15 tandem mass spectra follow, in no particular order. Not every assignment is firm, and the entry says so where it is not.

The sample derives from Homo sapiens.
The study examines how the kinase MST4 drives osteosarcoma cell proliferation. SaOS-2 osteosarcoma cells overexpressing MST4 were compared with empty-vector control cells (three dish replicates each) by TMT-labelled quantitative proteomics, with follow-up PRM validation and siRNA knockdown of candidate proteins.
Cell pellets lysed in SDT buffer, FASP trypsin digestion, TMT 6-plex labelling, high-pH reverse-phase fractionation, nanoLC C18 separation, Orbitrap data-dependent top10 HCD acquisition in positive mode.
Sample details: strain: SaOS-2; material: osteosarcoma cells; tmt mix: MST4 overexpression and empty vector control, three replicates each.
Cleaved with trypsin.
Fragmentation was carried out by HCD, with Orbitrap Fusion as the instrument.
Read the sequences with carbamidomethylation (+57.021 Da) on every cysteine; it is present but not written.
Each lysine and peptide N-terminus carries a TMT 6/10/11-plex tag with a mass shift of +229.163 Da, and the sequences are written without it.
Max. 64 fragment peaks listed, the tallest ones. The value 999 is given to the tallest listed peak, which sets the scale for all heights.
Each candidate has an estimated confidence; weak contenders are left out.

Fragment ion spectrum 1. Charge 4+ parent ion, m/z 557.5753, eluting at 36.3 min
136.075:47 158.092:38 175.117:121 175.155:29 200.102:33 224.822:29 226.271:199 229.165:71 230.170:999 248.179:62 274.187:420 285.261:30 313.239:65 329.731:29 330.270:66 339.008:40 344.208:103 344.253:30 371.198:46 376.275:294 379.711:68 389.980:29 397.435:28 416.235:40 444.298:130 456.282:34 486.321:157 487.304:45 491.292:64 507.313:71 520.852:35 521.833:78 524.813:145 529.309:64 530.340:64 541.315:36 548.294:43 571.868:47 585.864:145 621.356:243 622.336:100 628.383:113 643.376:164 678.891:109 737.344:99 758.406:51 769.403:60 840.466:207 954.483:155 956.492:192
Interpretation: no peptide assigned
Observed mass: 2226.272 Da

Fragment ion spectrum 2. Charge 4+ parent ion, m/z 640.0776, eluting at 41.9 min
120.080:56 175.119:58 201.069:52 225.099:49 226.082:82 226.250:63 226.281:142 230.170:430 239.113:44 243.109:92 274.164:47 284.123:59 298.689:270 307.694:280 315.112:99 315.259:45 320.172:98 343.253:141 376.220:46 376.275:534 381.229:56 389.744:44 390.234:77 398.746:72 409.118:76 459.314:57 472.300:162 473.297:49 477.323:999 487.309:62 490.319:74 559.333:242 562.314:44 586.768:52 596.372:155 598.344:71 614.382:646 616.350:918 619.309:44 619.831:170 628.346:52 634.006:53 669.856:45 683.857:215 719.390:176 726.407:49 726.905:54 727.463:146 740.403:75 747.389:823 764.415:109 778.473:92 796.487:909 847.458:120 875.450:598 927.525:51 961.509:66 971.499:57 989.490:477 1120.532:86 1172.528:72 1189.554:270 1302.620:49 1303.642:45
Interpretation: no reliable match
Observed mass: 2556.281 Da

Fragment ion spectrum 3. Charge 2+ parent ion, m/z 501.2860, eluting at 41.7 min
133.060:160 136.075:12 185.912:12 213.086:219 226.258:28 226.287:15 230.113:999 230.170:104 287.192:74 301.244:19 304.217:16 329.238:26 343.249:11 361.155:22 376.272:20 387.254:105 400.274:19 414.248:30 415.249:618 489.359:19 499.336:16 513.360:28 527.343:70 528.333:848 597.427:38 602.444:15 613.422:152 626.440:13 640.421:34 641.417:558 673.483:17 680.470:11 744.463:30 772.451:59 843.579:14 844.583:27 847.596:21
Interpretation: unidentified
Observed mass: 1000.557 Da

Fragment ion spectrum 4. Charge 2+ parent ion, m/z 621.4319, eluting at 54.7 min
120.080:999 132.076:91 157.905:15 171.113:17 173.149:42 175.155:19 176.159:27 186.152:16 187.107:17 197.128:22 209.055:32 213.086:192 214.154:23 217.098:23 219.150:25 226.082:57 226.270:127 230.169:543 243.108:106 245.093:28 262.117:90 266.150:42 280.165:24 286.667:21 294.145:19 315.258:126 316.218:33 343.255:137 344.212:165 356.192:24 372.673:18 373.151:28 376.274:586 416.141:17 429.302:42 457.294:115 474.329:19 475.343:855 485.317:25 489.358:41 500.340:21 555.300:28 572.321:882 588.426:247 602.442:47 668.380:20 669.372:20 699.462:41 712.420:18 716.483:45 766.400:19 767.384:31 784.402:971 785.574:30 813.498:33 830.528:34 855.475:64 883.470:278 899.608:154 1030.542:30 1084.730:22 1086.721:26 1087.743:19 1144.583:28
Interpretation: no reliable match
Observed mass: 1240.849 Da

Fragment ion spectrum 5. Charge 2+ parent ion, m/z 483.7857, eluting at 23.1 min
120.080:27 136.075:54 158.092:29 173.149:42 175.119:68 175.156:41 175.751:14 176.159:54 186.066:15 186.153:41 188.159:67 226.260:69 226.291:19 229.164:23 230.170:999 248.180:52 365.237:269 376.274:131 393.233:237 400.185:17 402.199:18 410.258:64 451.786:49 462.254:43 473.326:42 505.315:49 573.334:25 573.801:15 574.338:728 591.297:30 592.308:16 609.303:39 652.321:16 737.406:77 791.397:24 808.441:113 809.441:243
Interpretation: unidentified
Observed mass: 965.557 Da

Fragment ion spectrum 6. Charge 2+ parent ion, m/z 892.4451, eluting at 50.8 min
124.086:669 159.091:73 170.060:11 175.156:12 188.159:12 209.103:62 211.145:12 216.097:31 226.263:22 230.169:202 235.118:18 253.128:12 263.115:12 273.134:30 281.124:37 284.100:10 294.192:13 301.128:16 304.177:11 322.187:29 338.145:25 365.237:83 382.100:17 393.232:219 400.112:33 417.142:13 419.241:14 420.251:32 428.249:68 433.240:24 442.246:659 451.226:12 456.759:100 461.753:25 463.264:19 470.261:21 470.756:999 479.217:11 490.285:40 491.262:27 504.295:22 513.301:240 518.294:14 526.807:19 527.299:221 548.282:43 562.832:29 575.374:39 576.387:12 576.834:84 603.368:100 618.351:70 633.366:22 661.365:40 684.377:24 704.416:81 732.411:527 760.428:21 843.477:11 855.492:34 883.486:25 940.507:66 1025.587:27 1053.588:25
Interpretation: not identified
Observed mass: 1782.876 Da

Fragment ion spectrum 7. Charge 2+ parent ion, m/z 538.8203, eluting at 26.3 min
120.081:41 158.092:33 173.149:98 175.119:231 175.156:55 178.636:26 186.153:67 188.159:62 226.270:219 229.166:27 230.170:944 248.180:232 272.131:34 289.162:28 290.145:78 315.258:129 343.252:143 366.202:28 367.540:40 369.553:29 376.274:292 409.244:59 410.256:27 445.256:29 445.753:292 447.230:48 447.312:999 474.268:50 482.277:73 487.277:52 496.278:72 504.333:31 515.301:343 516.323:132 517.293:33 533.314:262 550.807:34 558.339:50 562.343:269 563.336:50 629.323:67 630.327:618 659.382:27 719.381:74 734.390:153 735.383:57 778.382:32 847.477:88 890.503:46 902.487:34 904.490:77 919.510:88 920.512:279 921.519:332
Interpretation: no confident match
Observed mass: 1075.626 Da

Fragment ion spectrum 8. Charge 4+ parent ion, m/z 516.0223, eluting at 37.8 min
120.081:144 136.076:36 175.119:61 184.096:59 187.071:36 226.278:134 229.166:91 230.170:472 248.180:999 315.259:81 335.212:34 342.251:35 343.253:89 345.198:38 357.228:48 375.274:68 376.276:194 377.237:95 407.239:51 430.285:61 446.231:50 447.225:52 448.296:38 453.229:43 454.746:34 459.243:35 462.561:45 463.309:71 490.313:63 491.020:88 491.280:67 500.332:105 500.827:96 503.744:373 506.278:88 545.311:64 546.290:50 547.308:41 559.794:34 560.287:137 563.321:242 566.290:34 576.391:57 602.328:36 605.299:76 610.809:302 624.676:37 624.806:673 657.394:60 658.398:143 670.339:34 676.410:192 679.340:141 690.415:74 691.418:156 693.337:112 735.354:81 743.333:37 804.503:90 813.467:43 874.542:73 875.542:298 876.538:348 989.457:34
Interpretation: not identified
Observed mass: 2060.060 Da

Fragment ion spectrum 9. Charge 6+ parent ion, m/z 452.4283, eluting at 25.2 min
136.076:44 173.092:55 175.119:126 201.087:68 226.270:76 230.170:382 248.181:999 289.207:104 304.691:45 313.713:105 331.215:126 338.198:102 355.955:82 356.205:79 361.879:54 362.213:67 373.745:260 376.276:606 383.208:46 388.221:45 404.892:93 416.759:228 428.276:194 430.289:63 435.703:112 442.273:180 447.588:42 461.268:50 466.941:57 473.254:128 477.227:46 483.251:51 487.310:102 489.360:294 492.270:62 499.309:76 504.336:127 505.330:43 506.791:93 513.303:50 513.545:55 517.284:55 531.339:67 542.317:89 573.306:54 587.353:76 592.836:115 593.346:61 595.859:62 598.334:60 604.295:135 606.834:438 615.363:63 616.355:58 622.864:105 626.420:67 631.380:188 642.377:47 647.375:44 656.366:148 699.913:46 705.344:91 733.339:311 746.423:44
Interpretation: unidentified
Observed mass: 2708.526 Da

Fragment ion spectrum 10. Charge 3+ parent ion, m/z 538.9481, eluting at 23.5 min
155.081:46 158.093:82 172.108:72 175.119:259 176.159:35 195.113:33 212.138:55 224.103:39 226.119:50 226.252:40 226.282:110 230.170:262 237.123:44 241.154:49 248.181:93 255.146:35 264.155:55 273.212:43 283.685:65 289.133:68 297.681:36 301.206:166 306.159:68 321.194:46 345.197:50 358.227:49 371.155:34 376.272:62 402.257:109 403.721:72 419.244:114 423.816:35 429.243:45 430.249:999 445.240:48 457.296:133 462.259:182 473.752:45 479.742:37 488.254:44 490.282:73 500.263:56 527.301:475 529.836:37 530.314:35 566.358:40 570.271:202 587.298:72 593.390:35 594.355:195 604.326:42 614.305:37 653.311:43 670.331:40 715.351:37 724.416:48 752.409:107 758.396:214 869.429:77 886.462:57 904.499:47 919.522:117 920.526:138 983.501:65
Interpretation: none found
Observed mass: 1613.822 Da

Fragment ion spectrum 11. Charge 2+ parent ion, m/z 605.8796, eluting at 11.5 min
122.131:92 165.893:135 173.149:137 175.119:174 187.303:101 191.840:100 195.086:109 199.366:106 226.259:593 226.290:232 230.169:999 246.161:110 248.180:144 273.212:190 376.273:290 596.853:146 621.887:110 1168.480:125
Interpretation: no peptide assigned
Observed mass: 1209.745 Da

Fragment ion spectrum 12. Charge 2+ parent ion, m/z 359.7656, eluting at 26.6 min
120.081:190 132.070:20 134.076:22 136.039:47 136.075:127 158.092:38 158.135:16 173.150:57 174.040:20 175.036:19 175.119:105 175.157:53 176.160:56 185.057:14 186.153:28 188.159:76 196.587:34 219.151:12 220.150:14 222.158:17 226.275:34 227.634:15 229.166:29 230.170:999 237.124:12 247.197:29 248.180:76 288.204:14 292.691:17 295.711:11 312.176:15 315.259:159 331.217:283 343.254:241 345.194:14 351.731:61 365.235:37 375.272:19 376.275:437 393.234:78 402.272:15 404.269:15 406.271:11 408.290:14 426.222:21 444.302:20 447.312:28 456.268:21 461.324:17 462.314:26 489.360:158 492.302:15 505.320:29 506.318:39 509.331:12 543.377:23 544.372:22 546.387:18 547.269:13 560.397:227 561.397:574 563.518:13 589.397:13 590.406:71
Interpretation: no reliable match
Observed mass: 717.517 Da

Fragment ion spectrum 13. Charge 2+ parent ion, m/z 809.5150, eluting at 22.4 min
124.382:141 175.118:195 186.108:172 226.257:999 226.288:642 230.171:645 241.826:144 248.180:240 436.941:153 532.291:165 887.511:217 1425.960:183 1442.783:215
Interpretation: no confident match
Observed mass: 1617.015 Da

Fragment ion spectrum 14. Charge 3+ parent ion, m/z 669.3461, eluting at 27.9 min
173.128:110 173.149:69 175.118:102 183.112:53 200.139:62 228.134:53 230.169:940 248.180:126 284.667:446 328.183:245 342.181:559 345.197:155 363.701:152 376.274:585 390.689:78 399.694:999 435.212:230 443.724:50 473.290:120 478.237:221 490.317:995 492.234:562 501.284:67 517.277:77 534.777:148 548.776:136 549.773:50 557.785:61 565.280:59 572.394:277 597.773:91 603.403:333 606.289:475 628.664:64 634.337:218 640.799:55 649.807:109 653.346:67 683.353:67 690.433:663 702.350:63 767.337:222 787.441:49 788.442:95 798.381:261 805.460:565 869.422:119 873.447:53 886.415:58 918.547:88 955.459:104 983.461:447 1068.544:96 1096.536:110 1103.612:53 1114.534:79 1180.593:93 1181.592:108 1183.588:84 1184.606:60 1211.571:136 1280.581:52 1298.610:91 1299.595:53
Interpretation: no confident match
Observed mass: 2005.016 Da

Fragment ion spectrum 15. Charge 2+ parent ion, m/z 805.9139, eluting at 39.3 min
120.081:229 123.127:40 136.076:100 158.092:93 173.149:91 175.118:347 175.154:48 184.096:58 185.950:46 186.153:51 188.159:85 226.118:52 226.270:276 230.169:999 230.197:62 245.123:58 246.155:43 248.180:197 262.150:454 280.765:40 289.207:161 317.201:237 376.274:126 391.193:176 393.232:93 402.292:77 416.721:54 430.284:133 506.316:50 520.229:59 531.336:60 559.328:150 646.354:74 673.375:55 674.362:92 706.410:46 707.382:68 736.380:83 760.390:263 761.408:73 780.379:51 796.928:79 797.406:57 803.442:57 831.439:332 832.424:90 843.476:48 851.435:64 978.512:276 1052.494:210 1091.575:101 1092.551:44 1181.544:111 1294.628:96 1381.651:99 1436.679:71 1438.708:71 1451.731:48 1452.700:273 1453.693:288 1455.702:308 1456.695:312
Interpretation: none found
Observed mass: 1609.813 Da